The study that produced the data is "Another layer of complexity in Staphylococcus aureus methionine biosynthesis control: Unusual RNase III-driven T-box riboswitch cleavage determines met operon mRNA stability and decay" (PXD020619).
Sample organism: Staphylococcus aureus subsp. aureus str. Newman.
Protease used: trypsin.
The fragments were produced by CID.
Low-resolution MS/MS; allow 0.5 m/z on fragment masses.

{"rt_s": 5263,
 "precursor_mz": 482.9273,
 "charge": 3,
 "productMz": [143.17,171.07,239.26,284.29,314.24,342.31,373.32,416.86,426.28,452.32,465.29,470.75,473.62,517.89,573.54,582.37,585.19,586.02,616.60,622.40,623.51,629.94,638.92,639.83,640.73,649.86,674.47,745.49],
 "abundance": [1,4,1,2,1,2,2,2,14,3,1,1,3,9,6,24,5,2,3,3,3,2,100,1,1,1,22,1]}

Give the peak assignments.
y6 (745.49) | y8^2 (452.32) | y9^2 (517.89) | y10^2 (582.37) | y11^2 (638.92) | y11^3 (426.28) | y12^2 (674.47) | b2 (171.07) | y10-H2O^2 (573.54)

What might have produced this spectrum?
VAIEMASPLGWHK[+8.0142]
Conf.: 99%

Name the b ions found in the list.
b2.

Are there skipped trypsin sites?
No.